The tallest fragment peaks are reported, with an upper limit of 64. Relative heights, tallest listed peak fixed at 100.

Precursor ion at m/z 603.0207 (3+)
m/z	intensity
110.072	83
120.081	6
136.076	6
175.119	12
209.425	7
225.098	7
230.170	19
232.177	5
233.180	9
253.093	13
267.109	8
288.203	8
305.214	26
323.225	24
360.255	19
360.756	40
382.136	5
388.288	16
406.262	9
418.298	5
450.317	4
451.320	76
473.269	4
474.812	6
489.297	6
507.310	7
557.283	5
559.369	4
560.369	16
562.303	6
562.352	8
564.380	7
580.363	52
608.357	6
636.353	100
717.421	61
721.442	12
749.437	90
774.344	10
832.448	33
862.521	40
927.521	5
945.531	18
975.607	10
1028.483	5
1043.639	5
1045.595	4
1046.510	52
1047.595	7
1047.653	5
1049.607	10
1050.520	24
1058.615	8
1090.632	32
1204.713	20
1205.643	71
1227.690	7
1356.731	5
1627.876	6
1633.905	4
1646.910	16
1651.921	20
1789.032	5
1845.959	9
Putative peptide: [+304.2071]-TTEIILDHEK[+304.2071] [near certain]
Theoretical neutral mass: 1806.0384 Da; Precursor error: +1.0 ppm; From protein: Arginine--tRNA ligase, cytoplasmic (RARS, A0A9F2KUR9); Observed mass: 1806.040 Da; Order not fixed by the main ion series: none
Peak assignments: b3 636.35, b4 749.44, imm(H) 110.07, y1 451.32, y3 717.42, y2 580.36, b5 862.52, y4 832.45, b7 1090.63, cleaved tag 305.21, y5 945.53, int. DH 253.09, a4 721.44, b6 975.61, b1 406.26, y2-H2O 562.35, int. HE 267.11, y6 1058.62, b2 507.31, b8 1227.69, int. DH-CO 225.10, a3 608.36, b2-H2O 489.30, b9 1356.73, y5-H2O 927.52, int. DHE 382.14, y5^2+ 473.27

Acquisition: The sample analysed here came from Python bivittatus. The sample was digested using trypsin. Spectra from Q Exactive HF-X. Fragment m/z values are singly charged equivalents where a charge could be assigned, and as recorded otherwise.